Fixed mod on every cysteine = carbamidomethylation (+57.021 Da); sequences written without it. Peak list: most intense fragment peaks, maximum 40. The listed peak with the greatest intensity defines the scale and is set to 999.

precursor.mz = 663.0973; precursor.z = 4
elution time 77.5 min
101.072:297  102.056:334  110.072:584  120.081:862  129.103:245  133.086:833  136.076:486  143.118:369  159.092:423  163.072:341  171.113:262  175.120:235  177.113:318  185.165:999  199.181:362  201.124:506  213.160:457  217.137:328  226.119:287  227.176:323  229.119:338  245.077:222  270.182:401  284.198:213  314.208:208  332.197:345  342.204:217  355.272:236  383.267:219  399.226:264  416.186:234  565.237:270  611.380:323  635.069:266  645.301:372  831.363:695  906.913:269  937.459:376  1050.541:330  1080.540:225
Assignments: 101.072 [imm Q]; 102.056 [y1-H2O]; 110.072 [imm H]; 120.081 [imm F]; 185.165 [a2]; 213.160 [b2]; 270.182 [b3]; 284.198 [GIL internal]; 342.204 [ILD internal]; 355.272 [a4]; 383.267 [b4]; 399.226 [GILD internal]; 416.186 [y7^2+]; 565.237 [PSDQH internal]; 611.380 [b6]; 831.363 [y7]; 906.913 [y15^2+]
Peptide: LVGILDILDEENRLPQPSDQHFT - 90%
Modified residues: none
Formula: C117H185N31O39
Calculated monoisotopic mass: 2648.3446 Da
Bonds covered: 6 of 22
From protein: Unconventional myosin-VI (MYO6, Q9UM54)
Position in protein: 522-544
Taxon: Homo sapiens
Residues the ladder does not order: L1-V2, L5-D6, D9-Q16, P17-T23

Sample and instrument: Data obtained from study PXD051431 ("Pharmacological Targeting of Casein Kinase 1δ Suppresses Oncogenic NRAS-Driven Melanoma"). Taxonomy: Homo sapiens. Sample details: strain: SK-MEL-103; material: cells; treatment: bait: FLAG-S-NRAS Q61R; extract: tandem affinity purification (anti-FLAG then S-protein). Protein digestion was performed with trypsin. Which instrument and fragmentation? Q Exactive and HCD.